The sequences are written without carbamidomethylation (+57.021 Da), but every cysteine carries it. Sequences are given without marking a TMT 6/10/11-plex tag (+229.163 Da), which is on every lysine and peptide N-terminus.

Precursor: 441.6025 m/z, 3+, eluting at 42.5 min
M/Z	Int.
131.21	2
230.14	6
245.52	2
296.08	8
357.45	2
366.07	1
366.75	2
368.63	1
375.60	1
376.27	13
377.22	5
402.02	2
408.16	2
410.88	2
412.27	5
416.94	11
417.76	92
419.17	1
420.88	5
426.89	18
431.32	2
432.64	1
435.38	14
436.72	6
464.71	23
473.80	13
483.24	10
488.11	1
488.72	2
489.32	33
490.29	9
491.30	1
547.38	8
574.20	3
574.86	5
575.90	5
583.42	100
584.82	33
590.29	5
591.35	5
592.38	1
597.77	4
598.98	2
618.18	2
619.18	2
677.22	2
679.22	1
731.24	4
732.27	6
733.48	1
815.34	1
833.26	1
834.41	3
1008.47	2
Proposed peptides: {"SSWLMLK": "50%", "M(ox)AAAPFLK": "5%", "anything else": "45%"}
More than one sequence is compatible with the scan.
Interpreted peaks for the first candidate: 376.27 [y1], 377.22 [y1 iso1], 417.76 [b5^2], 489.32 [y2], 490.29 [y2 iso1], 590.29 [b3], 834.41 [b5]

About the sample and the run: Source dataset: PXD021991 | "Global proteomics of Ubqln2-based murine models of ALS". Species listed for the study: Homo sapiens and Mus musculus. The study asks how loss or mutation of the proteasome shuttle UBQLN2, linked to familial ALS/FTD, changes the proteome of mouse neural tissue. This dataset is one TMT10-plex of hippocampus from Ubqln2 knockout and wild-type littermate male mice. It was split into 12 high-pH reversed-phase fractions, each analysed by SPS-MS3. Sample conditions: material: hippocampus; tmt channels: Ubqln2 knockout and wild type littermates mixed; method: TMT10-plex SPS-MS3, Orbitrap Fusion; fraction: 1. The enzyme used for digestion was trypsin. Dissociation method: CID. Fragments were measured at unit resolution, so match them within 0.5 m/z.